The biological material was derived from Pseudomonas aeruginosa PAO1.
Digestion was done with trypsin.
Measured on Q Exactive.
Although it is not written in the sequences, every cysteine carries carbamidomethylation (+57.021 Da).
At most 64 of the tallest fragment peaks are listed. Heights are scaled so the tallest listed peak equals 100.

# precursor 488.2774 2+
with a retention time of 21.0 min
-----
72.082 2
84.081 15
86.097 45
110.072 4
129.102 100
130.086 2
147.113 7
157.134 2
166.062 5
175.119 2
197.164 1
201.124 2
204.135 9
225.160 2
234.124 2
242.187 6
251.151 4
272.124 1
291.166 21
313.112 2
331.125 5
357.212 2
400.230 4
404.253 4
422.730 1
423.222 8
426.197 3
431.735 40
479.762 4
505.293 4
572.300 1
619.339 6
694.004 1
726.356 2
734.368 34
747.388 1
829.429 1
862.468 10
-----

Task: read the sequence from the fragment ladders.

Since the precursor at m/z 488.2774 has charge 2+, its neutral mass is 974.540 Da.

y ladder from the C-terminus, baseline water + proton = 19.018:
y1 147.113: +128.095 = K
y2 204.135: +57.022 = G
y3 291.166: +87.031 = S
y4 404.253: +113.087 = L/I
y5 505.293: +101.040 = T
y6 619.339: +114.046 = N
y7 734.368: +115.029 = D
y8 862.468: +128.100 = K
Difference between MH+ and the last y ion: 113.08 = L/I

The b series is read from the N-terminus and starts from a proton (1.007):
b2 242.187: +241.180 = a gap, perhaps K + L/I
b3 357.212: +115.025 = D
b5 572.300: +215.088 = a gap, perhaps N + T, or Q + S
b 829.429: +257.129 = a gap, perhaps A + W, or E + K, or R + T
Final b -> MH+ less water: 128.11 = K

The peptide assignment is IKDNTISGK, for which the calculated mass is 974.540 Da. Note that the steps do not separate L from I.

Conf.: very high
Annotated peaks: {"Imm-K-NH3": 84.081, "Imm-L/I": 86.097, "y1-H2O": 129.102, "y1-NH3": 130.086, "y1": 147.113, "int(IS)": 201.124, "y2": 204.135, "b2-NH3": 225.160, "b2": 242.187, "y3": 291.166, "int(DNT-H2O)": 313.112, "int(DNT)": 331.125, "b3": 357.212, "y4": 404.253, "y8-H2O(2+)": 422.730, "y8-NH3(2+)": 423.222, "y8(2+)": 431.735, "parent-NH3(2+)": 479.762, "y5": 505.293, "b5": 572.300, "y6": 619.339, "y7": 734.368, "b8": 829.429, "y8": 862.468}